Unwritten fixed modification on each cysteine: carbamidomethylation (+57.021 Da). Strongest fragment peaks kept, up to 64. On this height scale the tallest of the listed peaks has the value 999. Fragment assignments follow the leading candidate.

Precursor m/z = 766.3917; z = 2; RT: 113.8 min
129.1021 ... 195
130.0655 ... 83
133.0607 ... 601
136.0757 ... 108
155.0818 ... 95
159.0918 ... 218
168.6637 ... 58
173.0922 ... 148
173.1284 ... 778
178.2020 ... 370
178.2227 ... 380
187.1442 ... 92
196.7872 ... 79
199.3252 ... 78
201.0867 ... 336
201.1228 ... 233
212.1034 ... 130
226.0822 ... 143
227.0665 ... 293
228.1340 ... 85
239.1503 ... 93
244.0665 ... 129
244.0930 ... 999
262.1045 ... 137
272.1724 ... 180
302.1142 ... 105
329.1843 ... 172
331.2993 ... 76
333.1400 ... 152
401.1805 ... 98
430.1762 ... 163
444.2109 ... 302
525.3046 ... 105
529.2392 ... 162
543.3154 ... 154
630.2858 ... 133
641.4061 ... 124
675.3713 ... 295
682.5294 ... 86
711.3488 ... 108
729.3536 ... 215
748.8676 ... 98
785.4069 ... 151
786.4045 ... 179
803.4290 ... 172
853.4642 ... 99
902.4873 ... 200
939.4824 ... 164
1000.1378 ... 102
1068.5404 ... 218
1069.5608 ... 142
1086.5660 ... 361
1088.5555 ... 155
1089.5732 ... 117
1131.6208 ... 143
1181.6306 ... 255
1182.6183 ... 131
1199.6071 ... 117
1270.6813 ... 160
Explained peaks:
133.0607,y1+
262.1045,y2+
333.1400,y3+
675.3713,y6+
803.4290,y7+
902.4873,y8+
1088.5555,y9+
201.1228,b2+
329.1843,b3+
444.2109,b4+
630.2858,b5+
729.3536,b6+
1086.5660,b9+
1270.6813,b11+
244.0930,y2-H2O+
785.4069,y7-H2O+
786.4045,y7-NH3+
711.3488,b6-H2O+
1068.5404,b9-H2O+
1181.6306,b10-H2O+
1182.6183,b10-NH3+
173.1284,a2+
173.0922,internal-AE-CO
201.0867,internal-AE
228.1340,internal-VQ
302.1142,internal-DW
401.1805,internal-DWV
529.2392,internal-QDWV
159.0918,imm W
Candidate: SIQDWVQKTIAEN - very high, 99%
Precursor error: +0.7 ppm; Matched intensity: 63%; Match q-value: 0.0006; Precursor neutral mass: 1530.769 Da; Cleavage: one end was not made by the enzyme

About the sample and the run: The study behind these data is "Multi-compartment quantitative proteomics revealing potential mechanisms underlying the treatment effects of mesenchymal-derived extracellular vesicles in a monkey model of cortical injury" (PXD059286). Sample: Macaca mulatta. Sample details: material: depleted plasma; health: cortical injury of primary motor cortex; time: 14 days after injury (before second infusion). Protease for the digest: trypsin. The spectra come from Orbitrap Fusion Lumos, and fragmentation was by HCD.